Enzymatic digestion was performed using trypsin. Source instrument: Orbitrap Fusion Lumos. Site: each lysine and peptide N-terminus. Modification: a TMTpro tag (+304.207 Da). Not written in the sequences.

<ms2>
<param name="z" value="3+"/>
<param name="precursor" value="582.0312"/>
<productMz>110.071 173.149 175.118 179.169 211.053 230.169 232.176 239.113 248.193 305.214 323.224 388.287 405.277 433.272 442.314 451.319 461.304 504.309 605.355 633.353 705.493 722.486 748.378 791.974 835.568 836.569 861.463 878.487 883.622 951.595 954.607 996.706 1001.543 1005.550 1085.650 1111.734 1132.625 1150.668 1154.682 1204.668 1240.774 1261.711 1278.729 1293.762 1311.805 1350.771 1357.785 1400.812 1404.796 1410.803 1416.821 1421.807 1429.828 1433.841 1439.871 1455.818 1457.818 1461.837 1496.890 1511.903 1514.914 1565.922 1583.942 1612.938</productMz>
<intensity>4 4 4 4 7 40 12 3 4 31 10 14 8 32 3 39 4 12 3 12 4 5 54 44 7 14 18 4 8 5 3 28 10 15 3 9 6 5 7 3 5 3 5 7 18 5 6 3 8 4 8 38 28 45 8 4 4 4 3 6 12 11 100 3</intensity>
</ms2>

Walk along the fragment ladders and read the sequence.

Precursor: m/z 582.0312; charge: 3+; neutral mass: 1743.072 Da.

y-ion series, C-terminus onward, starting at 19.018 (water plus a proton):
y1 451.319: +432.301 = K(+304.21)
y2 883.622: +432.303 = K(+304.21)
y3 996.706: +113.084 = L/I
y4 1111.734: +115.028 = D
y5 1240.774: +129.040 = E
y6 1311.805: +71.031 = A
Interval from the last y ion to the full peptide (MH+): 432.27 = Q with the terminal +304.21

For the b series, read from the N-terminus and start from a proton (1.007):
b1 433.272: +432.265 = Q with the terminal +304.21
b2 504.309: +71.037 = A
b3 633.353: +129.044 = E
b4 748.378: +115.025 = D
b5 861.463: +113.085 = L/I
b6 1293.762: +432.299 = K(+304.21)
Gap between the last b ion and the whole peptide (MH+, less water): 432.31 = K(+304.21)

The assignment is QAEDIKK, and calculation gives its mass as 1743.071 Da. The mass differences alone cannot distinguish L from I.

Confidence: high, 99%
Peaks accounted for:
305.214: intact tag
405.277: a1
433.272: b1
442.314: y2^2+
451.319: y1
504.309: b2
605.355: a3
633.353: b3
748.378: b4
861.463: b5
883.622: y2
996.706: y3
1111.734: y4
1240.774: y5
1293.762: b6
1311.805: y6